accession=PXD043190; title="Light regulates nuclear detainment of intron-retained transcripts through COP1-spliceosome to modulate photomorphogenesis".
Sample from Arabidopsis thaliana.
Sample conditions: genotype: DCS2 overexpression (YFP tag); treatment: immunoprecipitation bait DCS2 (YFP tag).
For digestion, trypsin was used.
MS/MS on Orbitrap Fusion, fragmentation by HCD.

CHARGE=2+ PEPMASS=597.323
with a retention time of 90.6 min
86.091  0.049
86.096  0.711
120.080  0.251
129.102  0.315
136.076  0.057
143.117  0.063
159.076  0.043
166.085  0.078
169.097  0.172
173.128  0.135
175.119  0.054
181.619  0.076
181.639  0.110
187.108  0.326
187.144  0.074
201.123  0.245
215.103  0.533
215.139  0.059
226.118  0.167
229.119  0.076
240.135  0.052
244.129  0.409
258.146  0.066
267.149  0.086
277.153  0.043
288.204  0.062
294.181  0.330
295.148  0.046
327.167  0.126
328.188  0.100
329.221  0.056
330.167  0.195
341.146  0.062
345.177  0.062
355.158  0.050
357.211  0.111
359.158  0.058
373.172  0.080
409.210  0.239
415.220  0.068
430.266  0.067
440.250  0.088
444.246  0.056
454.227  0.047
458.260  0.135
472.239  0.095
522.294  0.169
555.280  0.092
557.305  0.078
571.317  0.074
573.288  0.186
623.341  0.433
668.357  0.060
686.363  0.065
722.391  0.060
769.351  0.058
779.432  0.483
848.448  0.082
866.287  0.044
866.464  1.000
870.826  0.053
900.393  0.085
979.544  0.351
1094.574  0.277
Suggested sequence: VDISGVTLDKF, 0.99
Formula: C54H88N12O18 | Monoisotopic mass: 1192.6340 Da | Share of listed intensity explained: 74% | Backbone bonds with an ion: 10 of 10 | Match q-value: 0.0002 | Neutral mass: 1192.631 Da | Termini: one end was not made by the enzyme | Residues whose order the peaks leave open: none
Ions assigned:
- y1, 166.09
- y2, 294.18
- y3, 409.21
- y4, 522.29
- y5, 623.34
- y7, 779.43
- y8, 866.46
- y9, 979.54
- y10, 1094.57
- b2, 215.10
- b3, 328.19
- b4, 415.22
- b5, 472.24
- b6, 571.32
- y2-NH3, 277.15
- y8-H2O, 848.45
- b5-H2O, 454.23
- a2, 187.11
- a5, 444.25
- int. IS-CO, 173.13
- int. TL-CO, 187.14
- int. IS, 201.12
- int. TL, 215.14
- int. DI, 229.12
- int. ISG-H2O, 240.14
- int. DK, 244.13
- int. ISG, 258.15
- int. TLD, 330.17
- int. SGVT, 345.18
- int. LDK, 357.21
- int. DISG, 373.17
- int. TLDK, 458.26
- imm. L/I, 86.10
- imm. F, 120.08